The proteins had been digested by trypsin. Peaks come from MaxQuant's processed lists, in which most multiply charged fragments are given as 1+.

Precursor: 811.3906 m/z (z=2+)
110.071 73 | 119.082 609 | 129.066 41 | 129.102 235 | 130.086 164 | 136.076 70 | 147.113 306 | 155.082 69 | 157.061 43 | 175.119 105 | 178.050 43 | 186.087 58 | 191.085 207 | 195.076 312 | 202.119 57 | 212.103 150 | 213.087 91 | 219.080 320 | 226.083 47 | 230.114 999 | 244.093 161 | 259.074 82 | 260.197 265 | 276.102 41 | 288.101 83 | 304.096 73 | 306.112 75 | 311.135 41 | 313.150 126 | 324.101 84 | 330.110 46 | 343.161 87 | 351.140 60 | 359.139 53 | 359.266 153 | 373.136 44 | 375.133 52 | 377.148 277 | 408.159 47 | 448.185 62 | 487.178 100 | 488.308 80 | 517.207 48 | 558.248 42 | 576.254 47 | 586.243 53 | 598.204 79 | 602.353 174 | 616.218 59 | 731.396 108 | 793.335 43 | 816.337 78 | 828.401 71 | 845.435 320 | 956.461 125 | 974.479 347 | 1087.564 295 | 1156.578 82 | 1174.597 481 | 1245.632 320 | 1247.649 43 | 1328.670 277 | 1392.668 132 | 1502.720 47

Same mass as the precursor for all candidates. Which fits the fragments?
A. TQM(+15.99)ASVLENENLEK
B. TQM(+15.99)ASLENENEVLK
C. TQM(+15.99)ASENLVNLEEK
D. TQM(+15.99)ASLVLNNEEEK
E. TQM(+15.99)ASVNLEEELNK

Option B, TQM(+15.99)ASLENENEVLK. How many b and y ions does each candidate match? 8 for A, 15 for B, 9 for C, 9 for D and 8 for E.

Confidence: 99%
Peak identities: b2 = 230.114, y10 = 1174.597, y8 = 974.479, y7 = 845.435, internal-M(+15.99)A = 219.080, y11 = 1245.632, y1 = 147.113, y9 = 1087.564, y12-CH4SO = 1328.670, b3 = 377.148, y2 = 260.197, y1-H2O = 129.102, internal-M(+15.99)A-CO = 191.085, y5 = 602.353, y1-NH3 = 130.086, internal-EN = 244.093, y3 = 359.266, b2-H2O = 212.103, y12 = 1392.668, b3-CH4SO = 313.150, y8-H2O = 956.461, y6 = 731.396, internal-ENEN = 487.178, b2-NH3 = 213.087, internal-NEV = 343.161, internal-M(+15.99)AS-H2O = 288.101, y10-H2O = 1156.578, y4 = 488.308, internal-M(+15.99)AS = 306.112, b4 = 448.185, a2 = 202.119, b3-H2O = 359.139, b5-H2O = 517.207, internal-EN-H2O = 226.083, y13-H2O = 1502.720, internal-ENE = 373.136, internal-QM(+15.99) = 276.102